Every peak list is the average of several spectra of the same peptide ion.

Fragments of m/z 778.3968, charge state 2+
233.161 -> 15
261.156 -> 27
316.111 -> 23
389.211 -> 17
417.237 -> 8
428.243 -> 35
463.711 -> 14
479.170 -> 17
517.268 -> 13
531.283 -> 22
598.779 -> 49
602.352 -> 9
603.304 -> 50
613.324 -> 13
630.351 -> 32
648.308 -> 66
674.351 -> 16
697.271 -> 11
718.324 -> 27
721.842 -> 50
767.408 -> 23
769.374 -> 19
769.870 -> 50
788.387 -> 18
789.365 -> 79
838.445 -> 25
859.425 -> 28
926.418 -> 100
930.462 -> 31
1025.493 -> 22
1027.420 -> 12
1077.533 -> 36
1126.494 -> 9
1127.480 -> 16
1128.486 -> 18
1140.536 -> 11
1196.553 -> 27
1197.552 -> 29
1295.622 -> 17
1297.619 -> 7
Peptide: IFVGNVHADVDVDR (prob. 0.99)
Chemical formula: C68H106N20O22; Intensity explained: 72%; Bonds covered: 10 of 13; Order not fixed by the main ion series: V10-D11, V12-R14
Ions assigned: 233.161 a2; 261.156 b2; 389.211 y3; 417.237 b4; 463.711 y8^2; 531.283 b5; 598.779 y11^2; 602.352 a6; 603.304 y5; 613.324 b6-NH3; 630.351 b6; 648.308 y12^2; 718.324 y6; 721.842 y13^2; 767.408 b7; 769.374 parent-H2O^2; 769.870 parent-NH3^2; 789.365 y7; 838.445 b8; 926.418 y8; 1025.493 y9; 1196.553 y11; 1197.552 y11 isotope; 1295.622 y12

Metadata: The sample is from Zea mays. Fragmentation was carried out by CID.